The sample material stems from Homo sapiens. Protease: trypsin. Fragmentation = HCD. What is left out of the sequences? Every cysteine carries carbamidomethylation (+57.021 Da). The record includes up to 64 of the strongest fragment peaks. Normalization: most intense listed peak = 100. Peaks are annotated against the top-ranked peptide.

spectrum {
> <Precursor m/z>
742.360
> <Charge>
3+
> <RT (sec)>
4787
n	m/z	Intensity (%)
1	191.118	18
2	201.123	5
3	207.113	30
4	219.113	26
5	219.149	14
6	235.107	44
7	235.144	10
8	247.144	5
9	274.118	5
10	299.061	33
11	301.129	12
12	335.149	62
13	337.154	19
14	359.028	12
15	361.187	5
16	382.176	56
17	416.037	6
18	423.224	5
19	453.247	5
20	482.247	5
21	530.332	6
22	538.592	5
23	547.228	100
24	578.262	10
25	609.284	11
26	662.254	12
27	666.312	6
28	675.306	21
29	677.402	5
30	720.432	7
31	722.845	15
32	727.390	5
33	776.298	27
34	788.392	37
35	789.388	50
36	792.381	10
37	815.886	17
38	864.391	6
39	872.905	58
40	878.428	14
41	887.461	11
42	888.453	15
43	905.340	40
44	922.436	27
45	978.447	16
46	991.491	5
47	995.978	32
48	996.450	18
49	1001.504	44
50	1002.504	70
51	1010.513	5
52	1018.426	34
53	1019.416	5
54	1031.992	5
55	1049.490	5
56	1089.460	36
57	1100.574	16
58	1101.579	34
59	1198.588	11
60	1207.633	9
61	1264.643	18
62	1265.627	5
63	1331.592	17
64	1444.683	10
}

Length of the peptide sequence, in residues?
Number of residues: 18.

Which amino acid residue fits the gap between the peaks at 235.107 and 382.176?
The gap is 147.069, which matches phenylalanine (F), residue mass 147.068.

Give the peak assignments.
mz,ion
335.149,y2
547.228,y4
274.118,y4^2+
662.254,y5
776.298,y6
905.340,y7
1018.426,y8
1089.460,y9
609.284,y10^2+
1331.592,y11
1444.683,y12
722.845,y12^2+
815.886,y13^2+
872.905,y14^2+
922.436,y15^2+
995.978,y16^2+
235.107,b2
382.176,b3
1207.633,b10
864.391,y14-NH3^2+
578.262,b5-NH3
207.113,a2
191.118,internal-AF-CO
219.113,internal-AF
219.149,internal-FV-CO
247.144,internal-FV
301.129,internal-NW
361.187,internal-FVN

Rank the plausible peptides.
YAFVNWINKALENDPDCR (secure, 99%)

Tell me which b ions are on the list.
b2, b3 and b10.